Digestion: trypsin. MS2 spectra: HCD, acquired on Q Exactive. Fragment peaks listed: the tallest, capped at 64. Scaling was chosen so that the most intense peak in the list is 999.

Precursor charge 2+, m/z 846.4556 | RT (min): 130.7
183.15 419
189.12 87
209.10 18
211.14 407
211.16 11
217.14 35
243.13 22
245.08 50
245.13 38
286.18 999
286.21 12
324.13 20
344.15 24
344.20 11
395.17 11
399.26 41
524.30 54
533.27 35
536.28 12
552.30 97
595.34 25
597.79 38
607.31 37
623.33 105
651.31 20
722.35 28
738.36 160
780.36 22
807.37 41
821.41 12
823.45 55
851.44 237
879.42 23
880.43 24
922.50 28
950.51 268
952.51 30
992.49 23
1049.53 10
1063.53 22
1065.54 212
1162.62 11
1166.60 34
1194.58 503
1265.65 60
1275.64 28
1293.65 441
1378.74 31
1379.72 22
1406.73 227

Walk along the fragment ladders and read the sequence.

Precursor: m/z 846.4556; charge: 2+; neutral mass: 1690.897 Da.

y ladder, starting at 19.018 for water plus a proton, read from the C-terminus:
y2 189.12: +170.10 = a gap that may be A + V, or G + L/I (this step gives no order)
y3 286.18: +97.06 = P
y4 399.26: +113.08 = L/I
MH+ exceeds the last y ion by 1292.64, corresponding to a gap of unknown composition

b ions: N-terminus first, starting mass one proton (1.007):
b2 245.13: +244.12 = a gap that may be F + P, or L/I + M (this step gives no order)
b3 344.20: +99.07 = V
b5 552.30: +208.10 = a gap that may be A + H (this step gives no order)
b6 623.33: +71.03 = A
b7 738.36: +115.03 = D
b8 851.44: +113.08 = L/I
b9 950.51: +99.07 = V
b10 1065.54: +115.03 = D
b11 1194.58: +129.04 = E
b12 1293.65: +99.07 = V
b13 1406.73: +113.08 = L/I
Interval from the last b ion to the full peptide (MH+ less H2O): 267.16 = a gap of unknown composition

Reading, N- to C-terminus: {244.12}V{208.10}ADLVDEVLP{170.10} (unresolved stretches are given as masses). L = Leu or Ile.

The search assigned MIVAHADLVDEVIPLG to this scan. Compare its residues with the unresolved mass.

244.12: MI, 244.125 by calculation
208.10: AH, 208.096 by calculation
170.10: LG, 170.106 by calculation
The peptide's calculated mass is 1690.896 Da.

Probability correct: 99%
What each peak is:
ion	m/z
y3	286.18
b11	1194.58
b12	1293.65
internal IP-CO	183.15
internal IP	211.14
b9	950.51
b8	851.44
b13	1406.73
b10	1065.54
b7	738.36
b6	623.33
b5	552.30
y2	189.12
a12	1265.65
a8	823.45
a5	524.30
internal DE	245.08
y4	399.26
b2	245.13
b11^2	597.79
a2	217.14
b10^2	533.27
a11	1166.60
a13	1378.74
b12-H2O	1275.64
a6	595.34
internal VDE	344.15
internal HAD	324.13
internal AH	209.10
b3	344.20
internal AHAD	395.17